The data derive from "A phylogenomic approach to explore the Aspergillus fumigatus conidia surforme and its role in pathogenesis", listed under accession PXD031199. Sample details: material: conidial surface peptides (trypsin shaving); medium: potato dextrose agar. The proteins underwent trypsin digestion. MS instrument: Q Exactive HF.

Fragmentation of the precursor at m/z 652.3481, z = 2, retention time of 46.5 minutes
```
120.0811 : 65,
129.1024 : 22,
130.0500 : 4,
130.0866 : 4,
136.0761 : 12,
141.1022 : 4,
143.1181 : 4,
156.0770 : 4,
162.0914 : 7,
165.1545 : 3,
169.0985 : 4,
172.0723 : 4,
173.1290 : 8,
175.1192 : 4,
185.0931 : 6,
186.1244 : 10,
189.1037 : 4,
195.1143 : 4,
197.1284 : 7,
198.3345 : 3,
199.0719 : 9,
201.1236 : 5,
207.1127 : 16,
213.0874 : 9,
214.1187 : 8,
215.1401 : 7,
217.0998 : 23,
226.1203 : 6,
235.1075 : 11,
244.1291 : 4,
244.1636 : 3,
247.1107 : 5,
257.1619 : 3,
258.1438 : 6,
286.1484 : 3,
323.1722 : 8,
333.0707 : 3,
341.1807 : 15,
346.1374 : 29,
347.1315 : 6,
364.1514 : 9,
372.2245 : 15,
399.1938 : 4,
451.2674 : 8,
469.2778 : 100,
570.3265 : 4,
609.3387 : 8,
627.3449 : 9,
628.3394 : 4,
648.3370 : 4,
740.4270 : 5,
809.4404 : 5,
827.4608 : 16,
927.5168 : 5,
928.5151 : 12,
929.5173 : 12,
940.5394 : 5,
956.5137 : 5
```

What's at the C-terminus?
Lysine [K].

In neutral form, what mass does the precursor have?
1302.682 Da [(m/z − 1.00728) × 2].

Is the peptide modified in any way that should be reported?
No reportable modification.

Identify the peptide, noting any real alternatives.
FSEISLGTPPQK (0.99)

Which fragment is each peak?
372.2245,y_3
469.2778,y_4
570.3265,y_5
627.3449,y_6
740.4270,y_7
827.4608,y_8
940.5394,y_9
235.1075,b_2
364.1514,b_3
129.1024,y_1-H2O
130.0866,y_1-NH3
257.1619,y_2-H2O
258.1438,y_2-NH3
451.2674,y_4-H2O
609.3387,y_6-H2O
809.4404,y_8-H2O
217.0998,b_2-H2O
346.1374,b_3-H2O
207.1127,a_2
173.1290,int. IS-CO
195.1143,int. PP
201.1236,int. IS
226.1203,int. PQ
323.1722,int. PPQ
120.0811,imm. F

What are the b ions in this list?
b2 and b3.

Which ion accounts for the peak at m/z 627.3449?
The identity of the m/z 627.3449 peak is y_6: the last 6 residues (GTPPQK), charge 1+.

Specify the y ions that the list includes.
y3, y4, y5, y6, y7, y8 and y9.